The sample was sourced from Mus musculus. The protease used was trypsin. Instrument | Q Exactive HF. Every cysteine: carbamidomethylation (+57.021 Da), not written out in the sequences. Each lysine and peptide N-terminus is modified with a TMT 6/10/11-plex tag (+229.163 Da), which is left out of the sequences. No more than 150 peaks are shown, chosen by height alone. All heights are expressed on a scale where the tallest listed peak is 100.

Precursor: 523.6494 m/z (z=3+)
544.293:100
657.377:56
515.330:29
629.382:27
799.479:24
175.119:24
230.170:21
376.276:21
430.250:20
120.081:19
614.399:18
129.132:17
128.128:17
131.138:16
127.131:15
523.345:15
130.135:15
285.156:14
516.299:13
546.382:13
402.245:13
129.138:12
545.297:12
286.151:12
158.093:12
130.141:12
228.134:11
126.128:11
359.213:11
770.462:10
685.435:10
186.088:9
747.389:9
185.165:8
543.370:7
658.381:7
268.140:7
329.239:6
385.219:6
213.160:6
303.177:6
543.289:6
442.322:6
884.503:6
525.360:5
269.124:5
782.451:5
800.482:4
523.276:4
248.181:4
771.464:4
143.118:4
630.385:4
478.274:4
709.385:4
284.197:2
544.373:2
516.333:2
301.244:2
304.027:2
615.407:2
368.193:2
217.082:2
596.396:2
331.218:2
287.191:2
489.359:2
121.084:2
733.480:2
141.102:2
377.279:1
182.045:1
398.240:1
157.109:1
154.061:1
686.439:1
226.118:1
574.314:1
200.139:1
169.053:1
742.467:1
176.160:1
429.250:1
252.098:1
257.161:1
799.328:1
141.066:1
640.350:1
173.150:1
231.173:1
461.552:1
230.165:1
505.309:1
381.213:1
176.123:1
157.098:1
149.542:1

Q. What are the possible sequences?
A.
#1 EANLLNAVIVQR | 0.99

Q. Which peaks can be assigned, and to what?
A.
m/z 126.128: reporter
m/z 127.131: reporter
m/z 128.128: reporter
m/z 129.132: reporter
m/z 129.138: reporter
m/z 130.135: reporter
m/z 130.141: reporter
m/z 131.138: reporter
m/z 157.109: y1-H2O
m/z 158.093: y1-NH3
m/z 175.119: y1
m/z 176.123: y1 isotope
m/z 185.165: internal VI-CO
m/z 186.088: internal AN
m/z 200.139: internal NL-CO
m/z 213.160: internal VI
m/z 228.134: internal NL
m/z 230.170: cleaved tag
m/z 231.173: cleaved tag isotope
m/z 284.197: internal AVI
m/z 285.156: internal NAV
m/z 286.151: y2-NH3
m/z 303.177: y2
m/z 331.218: a1
m/z 359.213: b1
m/z 385.219: y3-NH3
m/z 398.240: internal LNAV
m/z 402.245: y3
m/z 430.250: b2
m/z 515.330: y4
m/z 516.299: a3
m/z 516.333: y4 isotope
m/z 544.293: b3
m/z 545.297: b3 isotope
m/z 614.399: y5
m/z 615.407: y5 isotope
m/z 629.382: a4
m/z 630.385: a4 isotope
m/z 640.350: b4-NH3
m/z 657.377: b4
m/z 658.381: b4 isotope
m/z 685.435: y6
m/z 686.439: y6 isotope
m/z 742.467: a5
m/z 770.462: b5
m/z 771.464: b5 isotope
m/z 782.451: y7-NH3
m/z 799.479: y7
m/z 800.482: y7 isotope
m/z 884.503: b6

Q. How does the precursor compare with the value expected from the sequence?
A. Error +0.9 ppm vs. calculated m/z 523.6489.